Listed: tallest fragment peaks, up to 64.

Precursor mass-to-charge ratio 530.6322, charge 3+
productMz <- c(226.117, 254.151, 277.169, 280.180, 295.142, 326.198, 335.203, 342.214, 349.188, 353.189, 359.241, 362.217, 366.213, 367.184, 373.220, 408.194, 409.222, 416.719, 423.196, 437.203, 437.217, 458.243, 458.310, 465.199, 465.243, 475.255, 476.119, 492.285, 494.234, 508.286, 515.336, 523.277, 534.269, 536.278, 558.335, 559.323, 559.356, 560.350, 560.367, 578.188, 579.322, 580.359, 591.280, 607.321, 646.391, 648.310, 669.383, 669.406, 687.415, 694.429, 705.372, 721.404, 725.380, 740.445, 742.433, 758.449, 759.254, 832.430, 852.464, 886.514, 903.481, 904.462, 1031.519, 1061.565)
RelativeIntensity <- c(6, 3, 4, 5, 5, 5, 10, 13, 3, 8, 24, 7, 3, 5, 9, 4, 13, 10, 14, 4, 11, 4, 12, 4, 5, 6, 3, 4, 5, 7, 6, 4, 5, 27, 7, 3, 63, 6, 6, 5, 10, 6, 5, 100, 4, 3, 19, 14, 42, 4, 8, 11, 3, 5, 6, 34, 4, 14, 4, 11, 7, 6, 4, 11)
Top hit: AIDHVAPQAQTVALR
Chance of being right: 99%
Modified residues: none
Molecular formula: C69H116N22O21
Monoisotopic mass: 1588.8685 Da
Share of listed intensity explained: 68%
Bond coverage: 9 of 14
Organism: Caulobacter vibrioides
Assignments: y3 (359.241) | y4 (458.310) | y5 (559.356) | y5++ (280.180) | y6 (687.415) | y7 (758.449) | y8 (886.514) | y9++ (492.285) | b4 (437.217) | b5 (536.278) | b6 (607.321) | b8 (832.430) | b8++ (416.719) | b9 (903.481) | b10 (1031.519) | y3-NH3 (342.214) | y6-H2O (669.406) | y6-H2O++ (335.203) | y7-H2O (740.445) | a4 (409.222) | a5 (508.286) | a6 (579.322) | internal-PQ (226.117) | internal-DHVA (423.196) | internal-IDHV (465.243)

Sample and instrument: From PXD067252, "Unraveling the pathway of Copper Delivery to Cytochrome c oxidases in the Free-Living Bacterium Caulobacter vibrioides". Sample from Caulobacter vibrioides NA1000. Recorded for this sample: strain: NA1000; material: whole cells. The sample was digested using trypsin. MS instrument: timsTOF Pro.